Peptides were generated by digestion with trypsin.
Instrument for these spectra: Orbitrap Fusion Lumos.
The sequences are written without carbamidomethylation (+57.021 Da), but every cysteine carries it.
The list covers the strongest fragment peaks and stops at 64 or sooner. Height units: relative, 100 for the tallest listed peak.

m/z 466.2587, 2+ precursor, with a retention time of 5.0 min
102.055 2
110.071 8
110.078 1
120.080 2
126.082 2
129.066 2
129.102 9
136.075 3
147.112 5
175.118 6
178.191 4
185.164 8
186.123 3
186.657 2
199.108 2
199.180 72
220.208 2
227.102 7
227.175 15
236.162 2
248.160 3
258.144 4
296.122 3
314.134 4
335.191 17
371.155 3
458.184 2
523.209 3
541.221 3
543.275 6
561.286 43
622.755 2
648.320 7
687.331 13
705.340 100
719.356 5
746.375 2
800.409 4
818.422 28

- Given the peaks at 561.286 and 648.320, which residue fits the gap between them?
  Gap of 87.034 observed, consistent with residue mass 87.032 for serine (S).

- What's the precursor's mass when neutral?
  Take the m/z, subtract 1.00728, multiply what remains by 2, and you get 930.503 Da.

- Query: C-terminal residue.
  Lysine, written K.

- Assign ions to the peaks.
    705.340 y7
  199.180 a2
  561.286 y5
  818.422 y8
  335.191 y3
  227.175 b2
  687.331 y7-H2O
  129.102 y1-H2O
  227.102 internal PE
  648.320 y6
  543.275 y5-H2O
  147.112 y1
  800.409 y8-H2O
  314.134 internal SPE
  258.144 internal LGS
  248.160 y2
  296.122 internal SPE-H2O
  371.155 internal GSPE
  102.055 imm. E
  199.108 internal PE-CO

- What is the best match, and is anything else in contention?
  LLGSPESTK (prob. 99%)

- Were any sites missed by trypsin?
  No.